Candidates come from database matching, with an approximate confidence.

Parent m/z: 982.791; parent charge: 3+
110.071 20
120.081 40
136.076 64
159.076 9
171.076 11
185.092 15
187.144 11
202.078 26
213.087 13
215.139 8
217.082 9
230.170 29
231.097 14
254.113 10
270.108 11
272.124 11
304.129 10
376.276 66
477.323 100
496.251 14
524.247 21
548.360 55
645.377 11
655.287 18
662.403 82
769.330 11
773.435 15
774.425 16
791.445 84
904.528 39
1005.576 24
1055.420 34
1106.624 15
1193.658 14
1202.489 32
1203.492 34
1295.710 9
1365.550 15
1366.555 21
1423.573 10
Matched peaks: {"110.071": "immonium H", "120.081": "immonium F", "136.076": "immonium Y", "159.076": "GT internal", "187.144": "TL-CO internal", "213.087": "TE-H2O internal", "215.139": "TL internal", "217.082": "b2", "230.170": "cleaved tag", "231.097": "TE internal", "376.276": "y1", "477.323": "y2", "496.251": "a5", "524.247": "b5", "548.360": "y3", "645.377": "y4-NH3", "655.287": "b6", "662.403": "y4", "769.330": "b7", "773.435": "y5-H2O", "774.425": "y5-NH3", "791.445": "y5", "904.528": "y6", "1005.576": "y7", "1055.420": "b10", "1106.624": "y8", "1193.658": "y9", "1202.489": "b11", "1203.492": "b11 iso1", "1365.550": "b12", "1366.555": "b12 iso1"}
Candidate: TDVAHMNNGDFYGTETSTTLENATK(+229.16) [high]
Formula: C121[13C]4H193N32[15N]O47S
Monoisotopic mass: 2945.3552 Da
Intensity explained: 89%
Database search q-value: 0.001
Order taken from the database: T1-D2, V3-H5, N8-D10, G13-T16

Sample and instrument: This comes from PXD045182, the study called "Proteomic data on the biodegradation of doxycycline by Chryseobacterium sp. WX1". The sample material stems from Chryseobacterium sp. P567. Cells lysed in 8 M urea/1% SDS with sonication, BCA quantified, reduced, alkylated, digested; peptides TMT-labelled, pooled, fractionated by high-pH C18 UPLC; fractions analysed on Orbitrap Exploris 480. Sample details: strain: WX1; material: cells; time: 24 h; medium: doxycycline degradation medium. Protein digestion was performed with trypsin. Instrument: Orbitrap Exploris 480; fragmentation: HCD.